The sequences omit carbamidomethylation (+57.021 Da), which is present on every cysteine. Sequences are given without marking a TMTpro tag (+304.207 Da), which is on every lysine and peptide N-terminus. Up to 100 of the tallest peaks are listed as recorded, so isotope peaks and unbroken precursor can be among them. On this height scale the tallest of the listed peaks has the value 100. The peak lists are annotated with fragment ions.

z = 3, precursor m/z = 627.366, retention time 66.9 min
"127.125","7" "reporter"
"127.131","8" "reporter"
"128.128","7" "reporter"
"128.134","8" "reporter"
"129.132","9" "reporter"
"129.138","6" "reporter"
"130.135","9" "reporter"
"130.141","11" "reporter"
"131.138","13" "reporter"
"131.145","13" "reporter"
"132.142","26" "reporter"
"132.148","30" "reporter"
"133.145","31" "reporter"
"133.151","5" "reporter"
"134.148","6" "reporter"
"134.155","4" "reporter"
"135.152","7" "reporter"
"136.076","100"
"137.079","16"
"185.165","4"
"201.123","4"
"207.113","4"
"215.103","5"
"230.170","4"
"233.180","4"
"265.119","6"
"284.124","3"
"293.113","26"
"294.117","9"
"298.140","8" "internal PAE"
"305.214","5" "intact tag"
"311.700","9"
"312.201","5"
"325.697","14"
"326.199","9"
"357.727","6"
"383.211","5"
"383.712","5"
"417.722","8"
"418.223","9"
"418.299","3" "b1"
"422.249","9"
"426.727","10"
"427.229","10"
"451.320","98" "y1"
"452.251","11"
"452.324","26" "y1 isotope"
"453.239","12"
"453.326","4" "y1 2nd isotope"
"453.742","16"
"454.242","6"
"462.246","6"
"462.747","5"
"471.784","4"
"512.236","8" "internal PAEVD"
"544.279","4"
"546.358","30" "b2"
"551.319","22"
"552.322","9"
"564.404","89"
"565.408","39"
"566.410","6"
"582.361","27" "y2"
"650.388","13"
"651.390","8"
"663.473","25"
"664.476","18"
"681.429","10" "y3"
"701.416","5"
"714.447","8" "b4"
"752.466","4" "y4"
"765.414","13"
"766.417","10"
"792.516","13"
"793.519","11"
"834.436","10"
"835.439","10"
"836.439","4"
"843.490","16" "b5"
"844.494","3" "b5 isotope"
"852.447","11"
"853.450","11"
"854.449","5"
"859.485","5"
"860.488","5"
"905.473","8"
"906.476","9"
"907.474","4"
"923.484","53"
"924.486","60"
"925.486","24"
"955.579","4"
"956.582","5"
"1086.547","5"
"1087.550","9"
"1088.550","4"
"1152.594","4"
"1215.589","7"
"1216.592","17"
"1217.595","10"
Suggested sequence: LQPAEVDAAVMK, probability 99%
PTMs: only the fixed ones
Chemical formula: C71[13C]14H144N16[15N]4O24S
Theoretical neutral mass: 1879.0734 Da
Matched intensity: 33%
Cleavages seen: 8 of 11
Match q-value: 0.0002
From protein: Zinc finger ZZ-type and EF-hand domain-containing protein 1 (Zzef1, Q5SSH7)
Protein positions: 2139-2150
Measured neutral mass: 1879.076 Da
Likely co-fragmented peptide: M(ox)VVDSAYEVIK/3 at m/z 626.69, with 551.319 (b2); 564.404 (y2); 650.388 (b3); 663.473 (y3); 765.414 (b4); 792.516 (y4); 852.447 (b5); 923.484 (b6); 955.579 (y5); 1086.547 (b7); 1215.589 (b8)

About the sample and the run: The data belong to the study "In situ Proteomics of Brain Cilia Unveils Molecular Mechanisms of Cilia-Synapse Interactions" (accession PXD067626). Sample origin: Mus musculus. Sample details: extract: streptavidin-enriched biotinylated proteins; fraction: fraction 5. Digest: trypsin. Fragmentation = HCD.